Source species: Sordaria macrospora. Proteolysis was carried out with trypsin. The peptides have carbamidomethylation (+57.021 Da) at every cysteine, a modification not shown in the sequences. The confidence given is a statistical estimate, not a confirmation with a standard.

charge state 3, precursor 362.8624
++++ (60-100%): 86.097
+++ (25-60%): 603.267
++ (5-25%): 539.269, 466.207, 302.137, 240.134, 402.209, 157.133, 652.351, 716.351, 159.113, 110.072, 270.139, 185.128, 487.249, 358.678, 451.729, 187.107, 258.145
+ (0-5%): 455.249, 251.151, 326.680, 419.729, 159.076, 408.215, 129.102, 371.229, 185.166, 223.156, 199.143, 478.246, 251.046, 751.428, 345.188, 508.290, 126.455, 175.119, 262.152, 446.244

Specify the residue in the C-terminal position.
Arginine, symbol R.

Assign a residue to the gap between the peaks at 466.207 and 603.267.
The peaks are 137.060 apart, matching histidine (H) with residue mass 137.059.

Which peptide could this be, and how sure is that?
1) IASVIHGM(ox)SR | 99%

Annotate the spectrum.
175.119 y1 +R, 262.152 y2 +S, 466.207 y4 +GM(ox), 603.267 y5 +H, 302.137 y5++, 716.351 y6 +I, 358.678 y6++, 408.215 y7++ +V, 451.729 y8++ +S, 487.249 y9++ +A, 185.128 b2 +IA, 371.229 b4 +SV, 345.188 y3-CH4SO, 402.209 y4-CH4SO, 539.269 y5-CH4SO, 270.139 y5-CH4SO++, 652.351 y6-CH4SO, 326.680 y6-CH4SO++, 419.729 y8-CH4SO++, 455.249 y9-CH4SO++, 478.246 y9-H2O++, 157.133 a2, 159.076 internal AS, 159.113 internal SV-CO, 187.107 internal SV, 223.156 internal IH-CO, 240.134 internal ASV-H2O, 251.151 internal IH, 258.145 internal ASV, 86.097 imm(L/I), 110.072 imm(H)

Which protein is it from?
NAD-dependent epimerase/dehydratase domain-containing protein (SMACR_07303, A0A8S8ZPY3), residues 294 to 303.

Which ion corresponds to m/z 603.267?
The m/z 603.267 peak is y5, meaning the last 5 residues (HGMSR), charge 1+.